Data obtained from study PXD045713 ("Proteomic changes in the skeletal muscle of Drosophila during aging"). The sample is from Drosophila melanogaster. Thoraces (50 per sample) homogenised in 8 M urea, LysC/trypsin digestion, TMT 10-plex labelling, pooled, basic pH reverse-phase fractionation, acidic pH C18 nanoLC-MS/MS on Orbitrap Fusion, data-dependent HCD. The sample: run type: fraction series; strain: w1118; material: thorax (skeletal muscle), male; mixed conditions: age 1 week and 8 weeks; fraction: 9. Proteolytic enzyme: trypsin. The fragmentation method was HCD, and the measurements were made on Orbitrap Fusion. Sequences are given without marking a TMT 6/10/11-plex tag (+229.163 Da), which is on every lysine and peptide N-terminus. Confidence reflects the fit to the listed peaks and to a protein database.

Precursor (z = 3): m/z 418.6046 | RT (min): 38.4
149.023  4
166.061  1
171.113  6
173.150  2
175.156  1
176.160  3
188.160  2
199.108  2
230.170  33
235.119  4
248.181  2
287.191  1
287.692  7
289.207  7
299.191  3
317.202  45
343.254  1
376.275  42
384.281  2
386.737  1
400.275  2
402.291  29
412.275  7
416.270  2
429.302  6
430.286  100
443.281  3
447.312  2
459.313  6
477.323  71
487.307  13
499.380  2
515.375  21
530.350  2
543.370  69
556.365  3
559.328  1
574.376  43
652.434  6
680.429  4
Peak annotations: 376.275 y1 +K, 477.323 y2 +T, 574.376 y3 +P, 287.692 y3^2+, 317.202 b1 +S, 430.286 b2 +L, 543.370 b3 +L, 680.429 b4 +H, 459.313 y2-H2O, 556.365 y3-H2O, 412.275 b2-H2O, 289.207 a1, 402.291 a2, 515.375 a3, 652.434 a4, 171.113 PT-CO internal, 199.108 PT internal, 235.119 HP internal, 230.170 whole tag
Plausible peptides: {"SLLHPTK": "99%"}
PTMs: only the fixed ones
Theoretical neutral mass: 1252.7909 Da
Error: +0.9 ppm
Backbone bonds with an ion: 6 of 6
Source protein: Protein Pixie (pix, Q9VSS1)
Residues: 269-275
Species: Drosophila melanogaster
Stretches of unproven order: none